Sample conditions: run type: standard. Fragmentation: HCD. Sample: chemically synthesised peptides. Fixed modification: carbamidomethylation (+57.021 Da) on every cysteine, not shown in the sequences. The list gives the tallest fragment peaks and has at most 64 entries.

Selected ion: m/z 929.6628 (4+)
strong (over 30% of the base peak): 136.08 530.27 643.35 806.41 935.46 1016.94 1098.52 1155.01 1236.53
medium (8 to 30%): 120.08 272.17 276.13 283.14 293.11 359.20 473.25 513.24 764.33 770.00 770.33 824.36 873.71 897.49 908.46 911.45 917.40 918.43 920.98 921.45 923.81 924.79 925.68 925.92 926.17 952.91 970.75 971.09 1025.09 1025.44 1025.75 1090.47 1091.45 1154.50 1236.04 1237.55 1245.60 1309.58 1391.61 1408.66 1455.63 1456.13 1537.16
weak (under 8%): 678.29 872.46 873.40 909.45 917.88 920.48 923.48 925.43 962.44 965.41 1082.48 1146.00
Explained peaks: 272.17 y(2) +PR | 359.20 y(3) +S | 473.25 y(4) +N | 530.27 y(5) +G | 643.35 y(6) +L | 806.41 y(7) +Y | 935.46 y(8) +E | 1098.52 y(9) +Y | 1245.60 y(10) +F | 1408.66 y(11) +Y | 925.43 b(7) | 917.40 b(14) 2+ | 952.91 b(15) 2+ +A | 1016.94 b(16) 2+ +Q | 678.29 b(16) 3+ | 1090.47 b(17) 2+ +F | 1154.50 b(18) 2+ +Q | 770.00 b(18) 3+ | 1236.04 b(19) 2+ +Y | 824.36 b(19) 3+ | 1309.58 b(20) 2+ +F | 873.40 b(20) 3+ | 1455.63 b(22) 2+ +YE | 970.75 b(22) 3+ | 1537.16 b(23) 2+ +Y | 1025.09 b(23) 3+ | 513.24 y(5)-NH3 | 918.43 y(8)-NH3 | 1391.61 y(11)-NH3 | 1456.13 y(23)-NH3 2+ | 1146.00 b(18)-NH3 2+ | 276.13 int(QF) | 293.11 int(YE) | 120.08 Imm-F | 136.08 Imm-Y | 770.33 b(18) 3+ isotope | 971.09 b(22) 3+ isotope | 1155.01 b(18) 2+ isotope | 1236.53 b(19) 2+ isotope
Putative peptide: WEDTQKHCFVNICDAQFQYFYEYLGNSPR
Reliability: 99%
Modifications: only the fixed ones
Elemental formula: C168H231N43O50S2
Bond coverage: 15 of 28
Residues the ladder does not order: W1-H7, C8-D14, P28-R29